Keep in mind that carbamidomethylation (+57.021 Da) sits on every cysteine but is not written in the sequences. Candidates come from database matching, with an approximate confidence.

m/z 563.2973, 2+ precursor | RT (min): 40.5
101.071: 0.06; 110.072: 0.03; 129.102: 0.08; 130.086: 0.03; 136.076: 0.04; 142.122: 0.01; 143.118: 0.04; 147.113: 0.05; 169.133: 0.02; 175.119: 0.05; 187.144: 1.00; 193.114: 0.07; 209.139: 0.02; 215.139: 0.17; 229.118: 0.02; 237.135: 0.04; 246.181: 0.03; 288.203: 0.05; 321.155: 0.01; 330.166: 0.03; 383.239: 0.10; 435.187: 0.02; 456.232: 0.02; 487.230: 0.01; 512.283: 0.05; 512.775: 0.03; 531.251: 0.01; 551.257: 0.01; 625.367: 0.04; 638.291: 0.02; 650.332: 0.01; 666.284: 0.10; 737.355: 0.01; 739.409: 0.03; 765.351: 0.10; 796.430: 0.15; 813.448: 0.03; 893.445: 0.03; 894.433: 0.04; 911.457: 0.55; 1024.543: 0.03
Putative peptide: TLDGNLEHVK
Estimated probability: 0.99
Competing matches: none found
Modifications: none | Calculated mass: 1124.5826 Da | Intensity explained: 79% | Cleavages seen: 9 of 9 | Protein: Cell adhesion molecule-related/down-regulated by oncogenes (CDON, Q4KMG0) | Residues: 67-76 | Measured neutral mass: 1124.580 Da
Marked peaks: 147.113 [y1], 246.181 [y2], 383.239 [y3], 512.283 [y4], 625.367 [y5], 739.409 [y6], 796.430 [y7], 911.457 [y8], 456.232 [y8(2+)], 1024.543 [y9], 512.775 [y9(2+)], 215.139 [b2], 330.166 [b3], 129.102 [y1-H2O], 130.086 [y1-NH3], 893.445 [y8-H2O], 894.433 [y8-NH3], 187.144 [a2], 209.139 [internal HV-CO], 229.118 [internal LD], 237.135 [internal HV], 110.072 [imm(H)]

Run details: In terms of species, the sample is from Homo sapiens. Sample details: extract: depleted plasma, basic reversed-phase peptide fraction; fraction: 3. The protease here was trypsin. These are HCD spectra.